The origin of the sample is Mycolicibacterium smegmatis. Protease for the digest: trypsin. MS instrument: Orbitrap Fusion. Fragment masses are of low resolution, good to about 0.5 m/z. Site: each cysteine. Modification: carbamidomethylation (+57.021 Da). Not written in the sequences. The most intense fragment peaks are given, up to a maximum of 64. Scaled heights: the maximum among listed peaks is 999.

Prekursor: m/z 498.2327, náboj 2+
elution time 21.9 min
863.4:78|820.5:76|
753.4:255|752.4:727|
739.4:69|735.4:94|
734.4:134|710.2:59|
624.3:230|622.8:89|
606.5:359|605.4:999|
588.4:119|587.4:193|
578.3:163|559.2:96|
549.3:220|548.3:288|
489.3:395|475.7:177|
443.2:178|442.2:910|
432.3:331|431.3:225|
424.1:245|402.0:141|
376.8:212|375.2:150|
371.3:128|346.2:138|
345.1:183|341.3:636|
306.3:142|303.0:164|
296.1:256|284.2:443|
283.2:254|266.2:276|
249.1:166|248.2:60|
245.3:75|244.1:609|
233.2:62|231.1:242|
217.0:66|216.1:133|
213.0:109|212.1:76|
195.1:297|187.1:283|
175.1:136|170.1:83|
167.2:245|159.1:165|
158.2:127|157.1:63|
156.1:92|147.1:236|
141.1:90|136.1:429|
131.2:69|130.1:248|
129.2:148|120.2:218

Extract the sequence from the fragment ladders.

Neutral mass 994.451 Da (precursor m/z 498.2327, 2+).

y series, reading in from the C-terminus, initial value water plus a proton (19.018):
y1 147.1: +128.1 = K/Q
y2 284.2: +137.1 = H
y3 341.3: +57.1 = G
y4 442.2: +100.9 = T
y5 605.4: +163.2 = Y
y6 752.4: +147.0 = F
Delta mass, final y ion to intact peptide (MH+): 243.1 = possibly D + K/Q, or E + N, or G + W, or R + S (order not shown)

Putting the steps together: {243.1}FYTGH(K/Q). This is not a full sequence.

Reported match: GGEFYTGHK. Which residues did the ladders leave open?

243.1 = GGE (calculated 243.086)
The whole peptide comes to 994.451 Da, against 994.451 measured.

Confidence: near certain, 99%
Annotated peaks: y1+ at 147.1 | y2+ at 284.2 | y3+ at 341.3 | y4+ at 442.2 | y5+ at 605.4 | y6+ at 752.4 | y6++ at 376.8 | b3+ at 244.1 | y1-H2O+ at 129.2 | y1-NH3+ at 130.1 | y2-H2O+ at 266.2 | y6-H2O+ at 734.4 | y7-H2O+ at 863.4 | a3+ at 216.1 | parent-H2O++ at 489.3 | Imm-F at 120.2 | Imm-Y at 136.1 | y4+ 13C at 443.2 | y5+ 13C at 606.5 | y6+ 13C at 753.4